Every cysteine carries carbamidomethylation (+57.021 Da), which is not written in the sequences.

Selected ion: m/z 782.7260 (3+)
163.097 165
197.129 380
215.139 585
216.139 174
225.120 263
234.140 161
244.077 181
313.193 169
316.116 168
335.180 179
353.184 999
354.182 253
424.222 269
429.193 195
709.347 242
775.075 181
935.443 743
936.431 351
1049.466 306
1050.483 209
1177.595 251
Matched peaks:
- y6, 709.347
- y8, 935.443
- y10, 1177.595
- b2-H2O, 225.120
- b3-H2O, 353.184
- b4-H2O, 424.222
- a2, 215.139
- internal-DEA, 316.116
Rank 1: ELQAIIDEAWKNPEFQEASK
Est. probability: 60%
Lower-ranked matches: something else 40%

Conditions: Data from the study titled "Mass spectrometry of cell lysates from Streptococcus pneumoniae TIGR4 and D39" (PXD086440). The study covers Streptococcus pneumoniae TIGR4 and Streptococcus pneumoniae D39. The digesting enzyme was trypsin. Instrument = Q Exactive HF.